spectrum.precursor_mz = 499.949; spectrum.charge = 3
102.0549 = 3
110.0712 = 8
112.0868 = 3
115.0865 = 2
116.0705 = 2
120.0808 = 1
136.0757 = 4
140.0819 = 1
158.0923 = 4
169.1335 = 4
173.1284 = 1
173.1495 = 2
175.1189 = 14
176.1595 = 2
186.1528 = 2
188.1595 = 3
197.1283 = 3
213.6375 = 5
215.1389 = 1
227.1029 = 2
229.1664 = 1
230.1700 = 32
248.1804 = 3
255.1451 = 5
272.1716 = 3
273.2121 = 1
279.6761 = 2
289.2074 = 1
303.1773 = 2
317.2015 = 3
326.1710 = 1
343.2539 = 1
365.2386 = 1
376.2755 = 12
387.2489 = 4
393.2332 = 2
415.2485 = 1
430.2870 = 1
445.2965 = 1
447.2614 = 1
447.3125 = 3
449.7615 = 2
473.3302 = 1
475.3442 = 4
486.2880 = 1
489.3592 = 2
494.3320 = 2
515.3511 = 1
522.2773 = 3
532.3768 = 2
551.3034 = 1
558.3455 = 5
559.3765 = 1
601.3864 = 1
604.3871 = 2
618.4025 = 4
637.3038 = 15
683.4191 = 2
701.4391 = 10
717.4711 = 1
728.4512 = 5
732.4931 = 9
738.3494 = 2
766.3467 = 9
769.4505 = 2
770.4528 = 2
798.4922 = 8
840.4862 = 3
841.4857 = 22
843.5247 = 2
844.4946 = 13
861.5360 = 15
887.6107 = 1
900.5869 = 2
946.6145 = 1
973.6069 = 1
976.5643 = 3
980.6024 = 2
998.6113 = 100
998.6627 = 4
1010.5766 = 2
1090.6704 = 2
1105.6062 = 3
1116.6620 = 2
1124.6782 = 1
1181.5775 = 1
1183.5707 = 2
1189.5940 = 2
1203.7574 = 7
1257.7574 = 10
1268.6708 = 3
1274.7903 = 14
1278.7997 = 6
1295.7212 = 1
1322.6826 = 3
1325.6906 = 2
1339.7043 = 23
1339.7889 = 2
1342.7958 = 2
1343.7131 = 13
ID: (+229.16)-YEDEISK(+229.16)R 99%
Elemental formula: C60[13C]8H110N14[15N]2O21 | Calculated monoisotopic mass: 1496.8241 Da | Intensity explained: 24% | Backbone bonds with an ion: 6 of 7 | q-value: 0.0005 | From protein: Keratin, type II cytoskeletal 80 (KRT80, Q6KB66) | Species: Homo sapiens
Peaks accounted for:
230.1700,intact tag
637.3038,b3+
861.5360,y5+
175.1189,y1+
732.4931,y4+
766.3467,b4+
158.0923,y1-NH3+
136.0757,Y immonium
522.2773,b2+
102.0549,E immonium
112.0868,R-NH3 immonium
1105.6062,y7+
976.5643,y6+
393.2332,b1+
738.3494,a4+
532.3768,y2+
843.5247,y5-H2O+
365.2386,a1+
515.3511,y2-NH3+

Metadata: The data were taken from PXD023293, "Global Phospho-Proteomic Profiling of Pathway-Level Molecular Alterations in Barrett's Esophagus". Organism(s): Homo sapiens. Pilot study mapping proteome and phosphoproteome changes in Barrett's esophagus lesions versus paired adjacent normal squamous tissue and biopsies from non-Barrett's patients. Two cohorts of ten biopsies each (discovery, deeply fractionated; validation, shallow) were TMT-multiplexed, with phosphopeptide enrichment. Protease for the digest: trypsin. Acquired on Q Exactive HF-X. Charge deconvolution was applied to those fragments whose charge was readable.